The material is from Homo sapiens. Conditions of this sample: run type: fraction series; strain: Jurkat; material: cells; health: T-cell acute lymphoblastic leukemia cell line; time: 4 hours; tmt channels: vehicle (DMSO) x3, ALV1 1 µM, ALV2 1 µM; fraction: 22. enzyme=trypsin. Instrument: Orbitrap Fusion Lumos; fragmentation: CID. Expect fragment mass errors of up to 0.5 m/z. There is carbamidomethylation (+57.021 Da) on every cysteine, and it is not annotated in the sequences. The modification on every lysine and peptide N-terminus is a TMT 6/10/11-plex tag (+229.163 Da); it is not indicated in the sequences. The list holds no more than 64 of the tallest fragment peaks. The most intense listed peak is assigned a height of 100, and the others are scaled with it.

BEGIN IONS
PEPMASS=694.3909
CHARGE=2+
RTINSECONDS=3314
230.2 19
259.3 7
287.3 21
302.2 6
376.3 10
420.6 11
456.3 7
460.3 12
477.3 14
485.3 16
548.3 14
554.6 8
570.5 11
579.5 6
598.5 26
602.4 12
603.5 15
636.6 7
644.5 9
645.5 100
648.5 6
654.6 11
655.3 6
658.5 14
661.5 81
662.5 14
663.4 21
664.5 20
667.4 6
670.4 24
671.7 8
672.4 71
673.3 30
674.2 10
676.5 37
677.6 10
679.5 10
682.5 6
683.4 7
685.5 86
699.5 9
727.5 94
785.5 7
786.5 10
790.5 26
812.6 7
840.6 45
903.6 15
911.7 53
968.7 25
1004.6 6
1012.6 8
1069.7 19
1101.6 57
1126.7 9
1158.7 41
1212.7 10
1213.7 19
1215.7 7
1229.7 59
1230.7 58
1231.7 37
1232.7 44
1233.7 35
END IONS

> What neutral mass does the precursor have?
1386.767 Da, obtained as 2 × (m/z − 1.00728).

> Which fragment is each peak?
477.3 (y5), 548.3 (y6 +A), 661.5 (y7 +L), 790.5 (y8 +E), 903.6 (y9 +L), 1004.6 (y10 +T), 1101.6 (y11 +P), 287.3 (b1 +G), 485.3 (b3 +PT), 598.5 (b4 +L), 727.5 (b5 +E), 840.6 (b6 +L), 911.7 (b7 +A), 968.7 (b8 +G), 1069.7 (b9 +T), 1126.7 (b10 +G), 1213.7 (b11 +S), 302.2 (y3-NH3), 460.3 (y5-NH3), 259.3 (a1), 570.5 (a4), 699.5 (a5), 812.6 (a6), 685.5 (precursor-H2O++), 662.5 (y7 13C)

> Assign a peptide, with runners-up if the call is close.
GPTLELAGTGSR
Probability: 99%
Also possible: -